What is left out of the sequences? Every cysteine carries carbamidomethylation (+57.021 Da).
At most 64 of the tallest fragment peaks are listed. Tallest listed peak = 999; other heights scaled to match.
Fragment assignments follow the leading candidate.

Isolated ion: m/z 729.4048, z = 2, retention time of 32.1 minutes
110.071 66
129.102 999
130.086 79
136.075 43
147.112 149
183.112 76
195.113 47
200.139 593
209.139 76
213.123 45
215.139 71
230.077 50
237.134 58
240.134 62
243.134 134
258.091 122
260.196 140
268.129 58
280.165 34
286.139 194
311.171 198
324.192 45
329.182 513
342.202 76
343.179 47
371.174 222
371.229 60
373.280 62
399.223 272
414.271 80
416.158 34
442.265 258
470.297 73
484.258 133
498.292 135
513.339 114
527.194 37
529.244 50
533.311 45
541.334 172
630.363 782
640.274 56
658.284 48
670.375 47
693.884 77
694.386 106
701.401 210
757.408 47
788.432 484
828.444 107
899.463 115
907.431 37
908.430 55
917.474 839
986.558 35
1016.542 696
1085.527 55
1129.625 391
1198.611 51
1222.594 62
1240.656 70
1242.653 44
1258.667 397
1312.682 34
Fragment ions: y1 at 147.112; y2 at 260.196; y3 at 373.280; y4 at 533.311; y5 at 630.363; y6 at 701.401; y7 at 788.432; y8 at 917.474; y9 at 1016.542; y10 at 1129.625; y11 at 1258.667; y12++ at 693.884; b2 at 200.139; b3 at 329.182; b4 at 442.265; b5 at 541.334; b6 at 670.375; b7 at 757.408; b8 at 828.444; b10 at 1085.527; b11 at 1198.611; y1-H2O at 129.102; y1-NH3 at 130.086; y8-H2O at 899.463; y11-H2O at 1240.656; b2-NH3 at 183.112; b3-H2O at 311.171; a4 at 414.271; a5 at 513.339; internal-EL-CO at 215.139; internal-EL at 243.134; internal-PC at 258.091; internal-ELV-H2O at 324.192; internal-ELV at 342.202; internal-PCI at 371.174; internal-KEL at 371.229; internal-SAPC at 416.158; internal-KELV at 470.297; internal-PCII at 484.258; y12++ iso1 at 694.386
Interpretation: AKELVESAPCIIK, firm, 99%
PTMs: only the fixed ones; Elemental formula: C64H112N16O20S; Monoisotopic mass: 1456.7960 Da; Mass error: -0.6 ppm; Bonds covered: 12 of 12; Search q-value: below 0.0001; Precursor neutral mass: 1456.795 Da; Order not shown by the fragments: none

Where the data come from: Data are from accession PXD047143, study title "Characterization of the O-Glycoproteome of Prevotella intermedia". Sample origin: Prevotella intermedia ATCC 25611 = DSM 20706. Experimental condition: strain: ATCC 25611. Digest: trypsin. Data were collected on Orbitrap Fusion Lumos.